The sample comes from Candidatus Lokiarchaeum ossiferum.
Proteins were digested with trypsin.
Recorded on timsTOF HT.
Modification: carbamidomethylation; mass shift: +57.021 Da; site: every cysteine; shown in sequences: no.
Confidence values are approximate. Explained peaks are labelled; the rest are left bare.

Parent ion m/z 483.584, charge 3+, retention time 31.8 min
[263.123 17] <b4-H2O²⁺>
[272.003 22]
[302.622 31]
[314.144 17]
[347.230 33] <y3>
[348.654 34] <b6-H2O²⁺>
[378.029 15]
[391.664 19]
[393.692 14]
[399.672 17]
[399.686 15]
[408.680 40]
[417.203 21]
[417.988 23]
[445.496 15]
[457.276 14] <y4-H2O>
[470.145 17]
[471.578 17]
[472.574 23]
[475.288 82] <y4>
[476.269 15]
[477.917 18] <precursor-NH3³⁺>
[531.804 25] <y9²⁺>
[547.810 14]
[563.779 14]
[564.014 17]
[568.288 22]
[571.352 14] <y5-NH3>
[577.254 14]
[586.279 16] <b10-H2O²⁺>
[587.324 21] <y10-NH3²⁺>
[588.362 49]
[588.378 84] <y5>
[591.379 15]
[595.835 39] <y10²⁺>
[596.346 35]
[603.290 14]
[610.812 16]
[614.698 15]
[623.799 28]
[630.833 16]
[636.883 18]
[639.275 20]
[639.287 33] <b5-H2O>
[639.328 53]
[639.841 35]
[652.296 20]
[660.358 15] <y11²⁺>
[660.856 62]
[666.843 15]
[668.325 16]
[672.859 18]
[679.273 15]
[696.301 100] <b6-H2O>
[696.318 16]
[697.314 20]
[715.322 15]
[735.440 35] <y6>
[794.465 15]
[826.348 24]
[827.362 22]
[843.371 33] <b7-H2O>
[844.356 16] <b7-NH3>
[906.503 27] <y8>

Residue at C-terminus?
Residue: lysine (K).

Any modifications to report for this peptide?
No, there is none to report.

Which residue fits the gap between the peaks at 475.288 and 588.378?
Observed 113.090, residue mass 113.084, matched to leucine or isoleucine (L/I).

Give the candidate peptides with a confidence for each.
EEQRNGFIQSLK (confidence 0.99)

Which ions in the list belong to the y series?
y3, y4, y5, y6, y8, y9, y10 and y11.

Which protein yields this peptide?
Immunoglobulin G-binding protein A (spa, P38507, Staphylococcus aureus), residues 119 to 130.

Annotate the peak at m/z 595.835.
m/z 595.835: y10²⁺, the last 10 residues (QRNGFIQSLK), charge 2+.

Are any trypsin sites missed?
Cleavage did not occur after R4; the total is 1.